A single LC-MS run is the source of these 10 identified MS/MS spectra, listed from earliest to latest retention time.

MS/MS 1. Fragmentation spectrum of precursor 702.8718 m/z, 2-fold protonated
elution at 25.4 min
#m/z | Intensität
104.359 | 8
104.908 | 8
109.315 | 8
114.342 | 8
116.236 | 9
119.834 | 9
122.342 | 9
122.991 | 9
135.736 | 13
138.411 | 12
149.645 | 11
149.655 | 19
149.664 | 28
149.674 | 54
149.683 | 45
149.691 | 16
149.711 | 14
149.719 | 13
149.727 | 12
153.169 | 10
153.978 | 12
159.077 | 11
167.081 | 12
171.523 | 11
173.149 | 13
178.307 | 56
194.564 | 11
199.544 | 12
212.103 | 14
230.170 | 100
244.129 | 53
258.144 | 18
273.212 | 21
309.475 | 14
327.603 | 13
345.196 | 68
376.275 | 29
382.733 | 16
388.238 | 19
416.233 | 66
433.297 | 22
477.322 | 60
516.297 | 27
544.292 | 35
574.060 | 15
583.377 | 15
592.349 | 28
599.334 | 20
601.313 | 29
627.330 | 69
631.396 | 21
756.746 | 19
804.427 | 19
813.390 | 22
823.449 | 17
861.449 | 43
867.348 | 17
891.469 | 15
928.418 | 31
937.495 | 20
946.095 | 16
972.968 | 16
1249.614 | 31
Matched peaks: 376.275 (y1 +K(tmt)), 477.322 (y2 +T), 592.349 (y3 +D), 804.427 (y5 +PD), 861.449 (y6 +G), 345.196 (b1 +(tmt)-D), 416.233 (b2 +A), 544.292 (b3 +Q), 601.313 (b4 +G), 813.390 (b6 +PD), 928.418 (b7 +D), 388.238 (a2), 516.297 (a3), 230.170 (tag ion)
Possible identities:
1) (tmt)-DAQGPDDTK(tmt) | 99%
Molecular formula: C53[13C]8H99N13[15N]2O22

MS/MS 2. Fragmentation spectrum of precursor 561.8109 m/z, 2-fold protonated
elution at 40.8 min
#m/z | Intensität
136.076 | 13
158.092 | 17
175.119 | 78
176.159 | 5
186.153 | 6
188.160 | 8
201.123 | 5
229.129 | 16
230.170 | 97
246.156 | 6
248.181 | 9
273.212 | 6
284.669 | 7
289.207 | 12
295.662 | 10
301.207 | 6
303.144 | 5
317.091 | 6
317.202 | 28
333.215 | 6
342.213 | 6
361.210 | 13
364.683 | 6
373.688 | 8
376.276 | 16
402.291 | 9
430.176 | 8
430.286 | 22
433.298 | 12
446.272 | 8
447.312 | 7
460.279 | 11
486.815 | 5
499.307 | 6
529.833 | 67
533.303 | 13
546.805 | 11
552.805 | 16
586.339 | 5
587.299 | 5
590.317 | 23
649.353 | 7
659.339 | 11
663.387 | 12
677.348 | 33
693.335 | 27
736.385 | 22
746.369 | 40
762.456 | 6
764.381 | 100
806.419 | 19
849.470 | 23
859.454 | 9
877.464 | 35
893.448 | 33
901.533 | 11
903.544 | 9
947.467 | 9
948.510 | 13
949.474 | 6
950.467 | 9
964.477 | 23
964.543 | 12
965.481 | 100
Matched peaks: 175.119 (y1 +R), 246.156 (y2 +A), 446.272 (y4 +SL), 533.303 (y5 +S), 693.335 (y6 +C(cam)), 806.419 (y7 +I), 317.202 (b1 +(tmt)-S), 430.286 (b2 +I), 590.317 (b3 +C(cam)), 677.348 (b4 +S), 764.381 (b5 +S), 877.464 (b6 +L), 948.510 (b7 +A), 158.092 (y1-NH3), 229.129 (y2-NH3), 342.213 (y3-NH3), 659.339 (b4-H2O), 746.369 (b5-H2O), 859.454 (b6-H2O), 289.207 (a1), 402.291 (a2), 649.353 (a4), 736.385 (a5), 849.470 (a6), 552.805 (parent-H2O++), 201.123 (internal-SL), 230.170 (tag ion)
Possible identities:
1) (tmt)-SIC(cam)SSLAR | 99%
Molecular formula: C43[13C]4H84N13[15N]O15S

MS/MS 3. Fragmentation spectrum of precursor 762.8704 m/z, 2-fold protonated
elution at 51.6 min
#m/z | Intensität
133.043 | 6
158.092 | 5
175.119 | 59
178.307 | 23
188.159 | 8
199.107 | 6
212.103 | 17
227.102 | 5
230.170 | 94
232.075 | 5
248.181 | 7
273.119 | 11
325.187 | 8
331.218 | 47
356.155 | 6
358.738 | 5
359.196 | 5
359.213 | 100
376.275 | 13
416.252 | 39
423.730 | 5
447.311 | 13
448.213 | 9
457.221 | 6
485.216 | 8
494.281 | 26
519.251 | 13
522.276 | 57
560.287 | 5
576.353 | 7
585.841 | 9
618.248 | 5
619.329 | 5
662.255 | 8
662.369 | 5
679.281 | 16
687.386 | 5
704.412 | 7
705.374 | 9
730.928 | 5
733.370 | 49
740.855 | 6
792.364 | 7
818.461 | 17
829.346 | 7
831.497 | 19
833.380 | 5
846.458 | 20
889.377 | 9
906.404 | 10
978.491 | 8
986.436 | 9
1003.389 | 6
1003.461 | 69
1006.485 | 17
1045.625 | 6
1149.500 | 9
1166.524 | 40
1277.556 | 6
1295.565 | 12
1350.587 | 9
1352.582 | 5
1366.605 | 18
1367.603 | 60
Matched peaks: 175.119 (y1 +R), 448.213 (y4 +GTD), 519.251 (y5 +A), 679.281 (y6 +C(cam)), 792.364 (y7 +I), 906.404 (y8 +N), 1003.461 (y9 +P), 1166.524 (y10 +Y), 359.213 (b1 +(tmt)-E), 522.276 (b2 +Y), 619.329 (b3 +P), 733.370 (b4 +N), 846.458 (b5 +I), 1006.485 (b6 +C(cam)), 158.092 (y1-NH3), 273.119 (y2-NH3), 662.255 (y6-NH3), 889.377 (y8-NH3), 986.436 (y9-NH3), 1149.500 (y10-NH3), 331.218 (a1), 494.281 (a2), 705.374 (a4), 818.461 (a5), 978.491 (a6), 212.103 (internal-PN), 232.075 (internal-C(cam)A), 325.187 (internal-PNI), 485.216 (internal-PNIC(cam)), 133.043 (imm. C(cam)), 230.170 (tag ion)
Possible identities:
1) (tmt)-EYPNIC(cam)AGTDR | 99%
Molecular formula: C61[13C]4H102N17[15N]O22S

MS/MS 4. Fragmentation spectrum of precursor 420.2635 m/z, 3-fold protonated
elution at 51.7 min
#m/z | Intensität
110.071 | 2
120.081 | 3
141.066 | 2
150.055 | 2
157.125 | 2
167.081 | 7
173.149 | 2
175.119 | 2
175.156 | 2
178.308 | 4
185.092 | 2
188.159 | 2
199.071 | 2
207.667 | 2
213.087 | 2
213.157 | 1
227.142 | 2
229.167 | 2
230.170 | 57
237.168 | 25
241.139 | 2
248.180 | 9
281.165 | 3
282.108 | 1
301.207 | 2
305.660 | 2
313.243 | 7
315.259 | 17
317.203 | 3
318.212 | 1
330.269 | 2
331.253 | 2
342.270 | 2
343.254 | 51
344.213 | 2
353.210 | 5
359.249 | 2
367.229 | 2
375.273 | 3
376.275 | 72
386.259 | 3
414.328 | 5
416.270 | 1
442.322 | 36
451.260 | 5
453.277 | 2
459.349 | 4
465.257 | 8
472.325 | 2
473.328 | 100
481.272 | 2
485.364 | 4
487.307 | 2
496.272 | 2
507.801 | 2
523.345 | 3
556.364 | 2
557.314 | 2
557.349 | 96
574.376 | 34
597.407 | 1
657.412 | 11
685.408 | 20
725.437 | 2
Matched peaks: 376.275 (y1 +K(tmt)), 473.328 (y2 +P), 237.168 (y2++), 574.376 (y3 +T), 343.254 (b1 +(tmt)-L), 442.322 (b2 +V), 557.349 (b3 +D), 685.408 (b4 +Q), 359.249 (y1-NH3), 556.364 (y3-H2O), 315.259 (a1), 414.328 (a2), 657.412 (a4), 230.170 (tag ion)
Possible identities:
1) (tmt)-LVDQTPK(tmt) | 95%
Molecular formula: C51[13C]8H101N11[15N]2O16

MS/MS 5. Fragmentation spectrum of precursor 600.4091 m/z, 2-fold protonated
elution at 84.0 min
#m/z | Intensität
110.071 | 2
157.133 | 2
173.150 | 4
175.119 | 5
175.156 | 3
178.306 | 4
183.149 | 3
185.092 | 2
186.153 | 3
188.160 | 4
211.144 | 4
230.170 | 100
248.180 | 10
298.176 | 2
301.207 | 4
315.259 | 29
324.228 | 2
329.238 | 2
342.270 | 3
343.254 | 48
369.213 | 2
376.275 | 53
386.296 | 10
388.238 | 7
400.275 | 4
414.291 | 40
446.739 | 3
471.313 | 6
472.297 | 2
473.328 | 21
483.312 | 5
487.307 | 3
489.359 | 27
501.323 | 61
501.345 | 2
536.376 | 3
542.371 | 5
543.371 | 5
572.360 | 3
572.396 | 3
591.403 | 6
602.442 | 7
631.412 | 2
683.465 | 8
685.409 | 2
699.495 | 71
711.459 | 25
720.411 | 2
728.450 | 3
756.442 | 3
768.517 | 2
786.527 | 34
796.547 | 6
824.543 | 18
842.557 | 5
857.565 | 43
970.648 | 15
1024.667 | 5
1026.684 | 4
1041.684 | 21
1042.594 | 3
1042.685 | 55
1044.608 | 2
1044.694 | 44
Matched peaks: 376.275 (y1 +K(tmt)), 489.359 (y2 +L), 602.442 (y3 +L), 699.495 (y4 +P), 786.527 (y5 +S), 857.565 (y6 +A), 343.254 (b1 +(tmt)-L), 414.291 (b2 +A), 501.323 (b3 +S), 711.459 (b5 +PL), 824.543 (b6 +L), 768.517 (y5-H2O), 483.312 (b3-H2O), 315.259 (a1), 386.296 (a2), 473.328 (a3), 683.465 (a5), 796.547 (a6), 591.403 (parent-H2O++), 183.149 (internal-PL-CO), 185.092 (internal-SP), 211.144 (internal-PL), 298.176 (internal-SPL), 324.228 (internal-PLL), 369.213 (internal-ASPL), 230.170 (tag ion)
Possible identities:
1) (tmt)-LASPLLK(tmt) | 99%
Molecular formula: C51[13C]8H104N10[15N]2O13

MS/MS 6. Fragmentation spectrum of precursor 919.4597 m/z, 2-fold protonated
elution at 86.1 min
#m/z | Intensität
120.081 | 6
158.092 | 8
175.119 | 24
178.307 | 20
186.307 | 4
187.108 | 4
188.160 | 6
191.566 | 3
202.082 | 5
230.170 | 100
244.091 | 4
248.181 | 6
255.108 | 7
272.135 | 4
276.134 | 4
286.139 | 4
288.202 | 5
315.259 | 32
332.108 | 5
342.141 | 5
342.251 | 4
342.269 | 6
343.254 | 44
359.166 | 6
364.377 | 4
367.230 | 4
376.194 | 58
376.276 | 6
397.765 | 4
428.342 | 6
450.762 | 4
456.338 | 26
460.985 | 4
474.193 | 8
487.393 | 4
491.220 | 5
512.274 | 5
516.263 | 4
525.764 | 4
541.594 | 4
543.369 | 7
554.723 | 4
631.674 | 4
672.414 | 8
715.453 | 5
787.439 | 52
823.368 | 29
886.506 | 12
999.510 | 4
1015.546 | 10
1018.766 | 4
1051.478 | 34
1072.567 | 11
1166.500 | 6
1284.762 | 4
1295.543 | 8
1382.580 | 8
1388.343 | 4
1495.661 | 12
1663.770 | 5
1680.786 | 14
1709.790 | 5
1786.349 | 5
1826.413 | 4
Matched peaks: 175.119 (y1 +R), 376.194 (y3 +SN), 491.220 (y4 +D), 823.368 (y7 +GFQ), 1051.478 (y9 +VE), 1166.500 (y10 +D), 1295.543 (y11 +E), 1382.580 (y12 +S), 1495.661 (y13 +L), 343.254 (b1 +(tmt)-L), 456.338 (b2 +L), 543.369 (b3 +S), 672.414 (b4 +E), 787.439 (b5 +D), 886.506 (b6 +V), 1015.546 (b7 +E), 1072.567 (b8 +G), 158.092 (y1-NH3), 272.135 (y2-NH3), 359.166 (y3-NH3), 474.193 (y4-NH3), 315.259 (a1), 428.342 (a2), 202.082 (internal-SN), 244.091 (internal-QD), 276.134 (internal-FQ), 286.139 (internal-VEG), 332.108 (internal-SED), 120.081 (imm. F), 230.170 (tag ion)
Possible identities:
1) (tmt)-LLSEDVEGFQDSNR | 99%
Molecular formula: C75[13C]4H125N20[15N]O29

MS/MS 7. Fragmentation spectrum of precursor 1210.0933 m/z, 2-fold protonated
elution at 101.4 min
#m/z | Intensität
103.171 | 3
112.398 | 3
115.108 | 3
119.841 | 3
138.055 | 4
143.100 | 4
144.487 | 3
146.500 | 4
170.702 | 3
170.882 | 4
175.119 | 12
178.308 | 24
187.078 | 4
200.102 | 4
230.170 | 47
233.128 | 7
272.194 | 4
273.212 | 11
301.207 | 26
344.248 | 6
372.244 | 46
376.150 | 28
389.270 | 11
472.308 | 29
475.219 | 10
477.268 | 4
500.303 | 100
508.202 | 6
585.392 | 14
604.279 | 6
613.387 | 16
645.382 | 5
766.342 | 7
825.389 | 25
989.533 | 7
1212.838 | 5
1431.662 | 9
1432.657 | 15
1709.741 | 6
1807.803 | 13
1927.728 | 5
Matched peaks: 175.119 (y1 +R), 825.389 (y6), 1431.662 (y11), 1709.741 (y13 +YD), 301.207 (b1 +(tmt)-A), 372.244 (b2 +A), 500.303 (b3 +Q), 613.387 (b4 +I), 273.212 (a1), 344.248 (a2), 472.308 (a3), 585.392 (a4), 200.102 (internal-AQ), 376.150 (internal-PYD), 475.219 (internal-PYDV), 508.202 (internal-QYTD), 766.342 (internal-PYDVQY), 230.170 (tag ion), 1432.657 (y11 M+1)
Possible identities:
1) (tmt)-AAQIPYDVQYTDINYMER | 90%
Molecular formula: C105[13C]4H164N25[15N]O34S

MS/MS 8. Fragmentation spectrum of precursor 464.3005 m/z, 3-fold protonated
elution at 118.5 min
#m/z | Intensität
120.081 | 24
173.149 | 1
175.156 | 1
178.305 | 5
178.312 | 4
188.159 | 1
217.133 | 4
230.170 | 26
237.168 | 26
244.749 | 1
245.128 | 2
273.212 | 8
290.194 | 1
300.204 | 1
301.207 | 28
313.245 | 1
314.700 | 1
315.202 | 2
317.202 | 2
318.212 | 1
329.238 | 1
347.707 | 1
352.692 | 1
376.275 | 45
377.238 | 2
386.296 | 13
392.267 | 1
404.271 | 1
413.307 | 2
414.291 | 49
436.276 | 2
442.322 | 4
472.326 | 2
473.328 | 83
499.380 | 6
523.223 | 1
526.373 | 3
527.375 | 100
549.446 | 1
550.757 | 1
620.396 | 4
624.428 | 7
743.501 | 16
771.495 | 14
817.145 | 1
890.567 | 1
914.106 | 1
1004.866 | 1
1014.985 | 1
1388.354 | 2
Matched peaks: 376.275 (y1 +K(tmt)), 473.328 (y2 +P), 237.168 (y2++), 620.396 (y3 +F), 301.207 (b1 +(tmt)-A), 414.291 (b2 +I), 527.375 (b3 +L), 624.428 (b4 +P), 771.495 (b5 +F), 273.212 (a1), 386.296 (a2), 499.380 (a3), 743.501 (a5), 217.133 (internal-PF-CO), 245.128 (internal-PF), 120.081 (imm. F), 230.170 (tag ion)
Possible identities:
1) (tmt)-AILPFFPK(tmt) | 99%
Molecular formula: C65[13C]8H113N11[15N]2O13

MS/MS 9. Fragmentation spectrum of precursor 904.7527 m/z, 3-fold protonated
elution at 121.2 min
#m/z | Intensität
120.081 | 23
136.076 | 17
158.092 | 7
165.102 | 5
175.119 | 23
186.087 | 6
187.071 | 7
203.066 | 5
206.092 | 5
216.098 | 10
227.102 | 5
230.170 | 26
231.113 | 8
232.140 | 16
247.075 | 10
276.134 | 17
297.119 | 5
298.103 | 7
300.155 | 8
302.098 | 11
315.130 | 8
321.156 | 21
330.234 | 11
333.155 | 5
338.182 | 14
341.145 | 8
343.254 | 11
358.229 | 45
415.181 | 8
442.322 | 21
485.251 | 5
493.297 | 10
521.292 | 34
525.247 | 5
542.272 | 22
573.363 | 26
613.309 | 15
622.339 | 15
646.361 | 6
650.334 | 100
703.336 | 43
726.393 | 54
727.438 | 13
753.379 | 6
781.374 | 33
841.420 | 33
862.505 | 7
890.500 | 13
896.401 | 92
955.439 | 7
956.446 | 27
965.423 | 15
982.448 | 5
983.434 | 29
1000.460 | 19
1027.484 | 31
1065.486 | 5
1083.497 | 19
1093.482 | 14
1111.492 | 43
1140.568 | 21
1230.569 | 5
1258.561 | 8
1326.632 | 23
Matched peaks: 175.119 (y1 +R), 338.182 (y2 +Y), 485.251 (y3 +F), 542.272 (y4 +G), 613.309 (y5 +A), 726.393 (y6 +L), 841.420 (y7 +D), 956.446 (y8 +D), 1027.484 (y9 +A), 1140.568 (y10 +L), 1326.632 (y12 +GE), 358.229 (b1 +(tmt)-Q), 521.292 (b2 +Y), 650.334 (b3 +E), 781.374 (b4 +M), 896.401 (b5 +D), 983.434 (b6 +S), 1111.492 (b7 +Q), 1258.561 (b8 +F), 158.092 (y1-NH3), 321.156 (y2-NH3), 525.247 (y4-NH3), 965.423 (b6-H2O), 1093.482 (b7-H2O), 330.234 (a1), 493.297 (a2), 622.339 (a3), 753.379 (a4), 955.439 (a6), 1083.497 (a7), 1230.569 (a8), 186.087 (internal-QG), 187.071 (internal-GE), 203.066 (internal-DS), 216.098 (internal-SQ), 247.075 (internal-MD), 276.134 (internal-QF), 297.119 (internal-QGE-H2O), 300.155 (internal-GEL), 302.098 (internal-ADD), 315.130 (internal-QGE), 333.155 (internal-FQG), 415.181 (internal-LADD), 120.081 (imm. F), 136.076 (imm. Y), 230.170 (tag ion)
Possible identities:
1) (tmt)-QYEMDSQFQGELADDLAGFYR | 99%
Molecular formula: C117[13C]4H175N28[15N]O40S

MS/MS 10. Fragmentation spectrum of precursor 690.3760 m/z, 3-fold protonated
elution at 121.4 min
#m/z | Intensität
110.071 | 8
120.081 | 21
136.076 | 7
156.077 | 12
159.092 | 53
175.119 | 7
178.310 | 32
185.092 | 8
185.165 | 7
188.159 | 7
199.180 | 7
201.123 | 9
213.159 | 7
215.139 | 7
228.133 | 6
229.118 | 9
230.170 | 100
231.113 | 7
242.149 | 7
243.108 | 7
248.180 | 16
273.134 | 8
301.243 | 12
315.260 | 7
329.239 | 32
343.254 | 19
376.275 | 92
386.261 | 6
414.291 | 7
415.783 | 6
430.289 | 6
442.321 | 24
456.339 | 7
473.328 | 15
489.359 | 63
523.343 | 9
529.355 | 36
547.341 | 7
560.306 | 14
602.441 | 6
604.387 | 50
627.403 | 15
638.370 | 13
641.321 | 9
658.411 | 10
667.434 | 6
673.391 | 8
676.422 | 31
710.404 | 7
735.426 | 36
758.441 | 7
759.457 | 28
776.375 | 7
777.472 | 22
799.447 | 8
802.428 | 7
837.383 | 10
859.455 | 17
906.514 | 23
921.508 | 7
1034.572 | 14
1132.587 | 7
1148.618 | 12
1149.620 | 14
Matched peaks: 376.275 (y1 +K(tmt)), 489.359 (y2 +L), 604.387 (y3 +D), 735.426 (y4 +M), 921.508 (y5 +W), 329.239 (b1 +(tmt)-V), 442.321 (b2 +L), 529.355 (b3 +S), 676.422 (b4 +F), 777.472 (b5 +T), 906.514 (b6 +E), 1034.572 (b7 +Q), 1148.618 (b8 +N), 658.411 (b4-H2O), 759.457 (b5-H2O), 301.243 (a1), 201.123 (internal-LS), 229.118 (internal-DL), 243.108 (internal-QN), 120.081 (imm. F), 159.092 (imm. W), 230.170 (tag ion), 1149.620 (b8 M+1)
Possible identities:
1) (tmt)-VLSFTEQNWMDLK(tmt) | 99%
Molecular formula: C89[13C]8H151N19[15N]2O26S

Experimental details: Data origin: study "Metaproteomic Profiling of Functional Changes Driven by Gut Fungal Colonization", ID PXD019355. Species: Mus musculus. The sample: material: jejunal tissue. Protease used: trypsin. The fragmentation method was HCD, and the measurements were made on Orbitrap Fusion Lumos.